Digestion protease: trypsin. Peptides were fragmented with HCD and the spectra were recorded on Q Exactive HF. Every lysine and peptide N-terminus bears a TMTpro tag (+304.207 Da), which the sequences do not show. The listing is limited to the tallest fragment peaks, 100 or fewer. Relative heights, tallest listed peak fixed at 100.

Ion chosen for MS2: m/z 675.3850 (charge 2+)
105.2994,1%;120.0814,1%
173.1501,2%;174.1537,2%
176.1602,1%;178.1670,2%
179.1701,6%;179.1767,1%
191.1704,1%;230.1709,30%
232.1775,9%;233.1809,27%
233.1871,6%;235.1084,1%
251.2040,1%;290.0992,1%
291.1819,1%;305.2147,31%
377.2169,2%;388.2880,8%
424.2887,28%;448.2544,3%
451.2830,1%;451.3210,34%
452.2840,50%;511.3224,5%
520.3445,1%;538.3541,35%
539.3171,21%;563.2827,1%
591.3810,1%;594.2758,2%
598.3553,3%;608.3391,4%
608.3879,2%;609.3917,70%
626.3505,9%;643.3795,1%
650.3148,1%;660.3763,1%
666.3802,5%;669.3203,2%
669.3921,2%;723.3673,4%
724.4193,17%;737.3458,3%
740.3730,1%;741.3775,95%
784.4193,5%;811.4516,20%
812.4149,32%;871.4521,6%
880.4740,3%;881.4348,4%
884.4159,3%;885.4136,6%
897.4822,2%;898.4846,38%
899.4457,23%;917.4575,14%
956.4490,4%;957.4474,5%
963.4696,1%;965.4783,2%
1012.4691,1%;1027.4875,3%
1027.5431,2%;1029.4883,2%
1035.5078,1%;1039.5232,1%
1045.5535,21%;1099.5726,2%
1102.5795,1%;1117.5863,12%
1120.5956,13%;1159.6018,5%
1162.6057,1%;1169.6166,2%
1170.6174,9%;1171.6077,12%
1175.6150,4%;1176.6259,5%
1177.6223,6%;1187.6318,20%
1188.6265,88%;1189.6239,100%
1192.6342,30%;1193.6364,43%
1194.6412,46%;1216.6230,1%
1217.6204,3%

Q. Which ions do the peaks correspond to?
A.
451.3210  y1
538.3541  y2
609.3917  y3
724.4193  y4
811.4516  y5
898.4846  y6
452.2840  b1
539.3171  b2
626.3505  b3
741.3775  b4
812.4149  b5
899.4457  b6
520.3445  y2-H2O
591.3810  y3-H2O
880.4740  y6-H2O
608.3391  b3-H2O
723.3673  b4-H2O
881.4348  b6-H2O
424.2887  a1
511.3224  a2
598.3553  a3
784.4193  a5
871.4521  a6
666.3802  prec-H2O 2+
290.0992  internal SSD
120.0814  imm F
305.2147  intact tag

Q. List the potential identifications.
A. {"FSSDASK": "confident"}